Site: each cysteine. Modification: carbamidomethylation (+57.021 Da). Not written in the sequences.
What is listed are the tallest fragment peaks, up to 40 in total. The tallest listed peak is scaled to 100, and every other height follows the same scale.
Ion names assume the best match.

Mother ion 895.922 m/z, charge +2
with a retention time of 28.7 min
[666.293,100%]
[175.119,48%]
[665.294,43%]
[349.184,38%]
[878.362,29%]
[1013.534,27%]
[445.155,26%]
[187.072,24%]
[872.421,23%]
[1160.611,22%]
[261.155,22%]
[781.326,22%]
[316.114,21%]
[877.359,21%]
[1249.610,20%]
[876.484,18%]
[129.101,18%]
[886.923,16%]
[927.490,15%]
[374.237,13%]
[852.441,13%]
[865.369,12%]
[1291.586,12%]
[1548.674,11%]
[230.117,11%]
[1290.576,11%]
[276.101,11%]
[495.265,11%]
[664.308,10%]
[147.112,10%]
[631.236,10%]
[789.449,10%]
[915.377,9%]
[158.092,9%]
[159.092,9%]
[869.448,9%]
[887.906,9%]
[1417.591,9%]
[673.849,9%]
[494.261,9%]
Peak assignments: [(147.11, "y1"), (261.16, "y2"), (374.24, "y3"), (789.45, "y7"), (876.48, "y8"), (1013.53, "y9"), (1160.61, "y10"), (673.85, "y11++"), (187.07, "b2"), (316.11, "b3"), (445.16, "b4"), (631.24, "b5"), (915.38, "b7"), (1417.59, "b12"), (129.10, "y1-H2O"), (886.92, "p-H2O++"), (159.09, "Imm-W")]
First choice: DAEEWFHSKSAELNK (prob. 0.99)
Modified residues: none
Cleavages seen: 10 of 14
Protein match: IF rod domain-containing protein (KRT13, A0A3Q1LJB2)
Residues the ladder does not order: D1-A2, K9-E12

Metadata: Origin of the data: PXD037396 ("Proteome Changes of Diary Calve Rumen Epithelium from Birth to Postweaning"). organism=Bos taurus. Conditions of this sample: strain: Holstein; material: rumen epithelium. Peptides were generated by digestion with trypsin. Data were collected with HCD fragmentation on Q Exactive HF.